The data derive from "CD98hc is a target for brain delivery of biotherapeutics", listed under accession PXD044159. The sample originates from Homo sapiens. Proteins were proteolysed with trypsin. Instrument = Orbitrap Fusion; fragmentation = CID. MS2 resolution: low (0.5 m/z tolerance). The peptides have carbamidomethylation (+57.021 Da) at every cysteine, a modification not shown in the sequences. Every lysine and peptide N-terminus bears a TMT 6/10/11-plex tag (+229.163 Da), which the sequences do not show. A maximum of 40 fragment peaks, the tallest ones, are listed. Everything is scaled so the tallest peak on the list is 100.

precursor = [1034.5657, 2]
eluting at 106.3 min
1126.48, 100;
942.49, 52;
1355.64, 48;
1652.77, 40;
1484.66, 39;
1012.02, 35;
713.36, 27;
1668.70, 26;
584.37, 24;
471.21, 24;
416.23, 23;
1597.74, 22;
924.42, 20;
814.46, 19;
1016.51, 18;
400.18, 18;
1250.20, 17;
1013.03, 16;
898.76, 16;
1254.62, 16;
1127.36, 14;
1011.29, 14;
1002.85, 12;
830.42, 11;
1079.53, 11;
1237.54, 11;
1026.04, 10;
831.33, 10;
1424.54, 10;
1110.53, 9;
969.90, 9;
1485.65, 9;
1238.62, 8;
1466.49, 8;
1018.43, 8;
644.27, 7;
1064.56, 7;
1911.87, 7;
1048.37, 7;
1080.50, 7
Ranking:
1. AVAIETQPAQGELDAVAR - very high
Mods: only the fixed ones
Monoisotopic mass: 2067.1163 Da
Mass error: +0.3 ppm
Matched intensity: 73%
Source protein: Microtubule-associated protein 6 (MAP6, Q96JE9)
Residues: 64-81
Neutral mass: 2067.117 Da
Order not shown by the fragments: A1-V2, P8-A9, G11-E12, L13-D14, A15-R18
Peak annotations:
y11: 1126.48
b7: 942.49
y13: 1355.64
b14: 1652.77
y14: 1484.66
b5: 713.36
y16: 1668.70
b4: 584.37
b3: 471.21
y4: 416.23
y15: 1597.74
b7-H2O: 924.42
b6: 814.46
b2: 400.18
y12: 1254.62
y11 M+1: 1127.36
y8: 830.42
y12-NH3: 1237.54
b12: 1424.54
b9: 1110.53
y14 M+1: 1485.65
y14-H2O: 1466.49
y6: 644.27